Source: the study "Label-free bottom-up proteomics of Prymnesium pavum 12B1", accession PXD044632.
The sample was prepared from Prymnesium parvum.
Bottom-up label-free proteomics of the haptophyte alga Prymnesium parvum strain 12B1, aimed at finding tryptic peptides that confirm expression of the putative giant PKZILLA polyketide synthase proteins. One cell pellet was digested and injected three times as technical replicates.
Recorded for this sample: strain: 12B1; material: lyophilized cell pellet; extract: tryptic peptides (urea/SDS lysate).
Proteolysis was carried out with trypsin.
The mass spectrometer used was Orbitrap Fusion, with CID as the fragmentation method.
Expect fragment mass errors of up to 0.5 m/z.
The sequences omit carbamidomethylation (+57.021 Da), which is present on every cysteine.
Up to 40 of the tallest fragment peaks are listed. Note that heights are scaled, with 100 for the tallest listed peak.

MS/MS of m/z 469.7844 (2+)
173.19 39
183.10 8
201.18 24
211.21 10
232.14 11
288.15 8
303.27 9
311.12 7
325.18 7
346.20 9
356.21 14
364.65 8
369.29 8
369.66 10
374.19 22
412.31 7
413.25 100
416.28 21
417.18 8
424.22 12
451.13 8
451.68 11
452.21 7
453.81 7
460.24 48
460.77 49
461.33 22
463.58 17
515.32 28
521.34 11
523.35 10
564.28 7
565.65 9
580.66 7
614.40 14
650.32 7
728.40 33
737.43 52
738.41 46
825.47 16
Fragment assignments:
413.25 y8²⁺
460.77 precursor-H2O²⁺
728.40 y7
515.32 y5
416.28 y4
825.47 y8
614.40 y6
424.22 b4
211.21 b2
523.35 b5
417.18 y4 13C
183.10 a2
364.65 y7²⁺
325.18 b3
Putative IDs:
#1 LPNVVPATK, probability 99%
Modified residues: none | Molecular formula: C43H75N11O12 | Calculated monoisotopic mass: 937.5597 Da | Explained intensity: 43% | Species: Prymnesium parvum | Measured neutral mass: 937.554 Da | Residues the ladder does not order: P6-K9